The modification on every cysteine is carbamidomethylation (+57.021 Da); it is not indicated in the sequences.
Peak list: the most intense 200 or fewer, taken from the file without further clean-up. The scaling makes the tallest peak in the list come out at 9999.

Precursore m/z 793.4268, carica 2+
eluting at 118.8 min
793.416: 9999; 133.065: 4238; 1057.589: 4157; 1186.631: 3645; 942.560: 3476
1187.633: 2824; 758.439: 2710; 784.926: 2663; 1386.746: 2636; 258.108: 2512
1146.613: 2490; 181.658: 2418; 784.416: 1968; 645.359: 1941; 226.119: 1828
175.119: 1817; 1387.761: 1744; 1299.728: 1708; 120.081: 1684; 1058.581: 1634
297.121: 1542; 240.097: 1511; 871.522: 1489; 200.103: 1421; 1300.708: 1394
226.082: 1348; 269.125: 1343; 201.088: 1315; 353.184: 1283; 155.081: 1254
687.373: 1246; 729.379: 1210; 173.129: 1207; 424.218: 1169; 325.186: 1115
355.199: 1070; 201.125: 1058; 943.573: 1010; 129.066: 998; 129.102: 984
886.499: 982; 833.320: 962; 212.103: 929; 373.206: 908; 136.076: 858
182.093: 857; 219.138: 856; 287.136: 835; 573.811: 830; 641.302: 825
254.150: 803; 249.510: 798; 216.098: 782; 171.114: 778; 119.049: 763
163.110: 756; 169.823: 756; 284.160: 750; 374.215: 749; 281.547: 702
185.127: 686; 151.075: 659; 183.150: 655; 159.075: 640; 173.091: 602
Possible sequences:
1. QASLEDALLEVLER	99%
Formula: C68H116N18O25 | Intensity explained: 34% | Backbone bonds with an ion: 9 of 13 | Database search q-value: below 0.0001 | Measured neutral mass: 1584.839 Da
Matched peaks:
175.119	y1
645.359	y5
758.439	y6
871.522	y7
942.560	y8
1057.589	y9
1186.631	y10
1299.728	y11
1386.746	y12
200.103	b2
287.136	b3
182.093	b2-H2O
269.125	b3-H2O
784.416	prec-H2O++
1187.633	y10 M+1
1387.761	y12 M+1

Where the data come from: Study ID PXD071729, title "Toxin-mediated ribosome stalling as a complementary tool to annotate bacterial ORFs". The specimen is from Mycobacterium tuberculosis H37Rv. The digest was prepared with trypsin. The instrument used was Orbitrap Eclipse.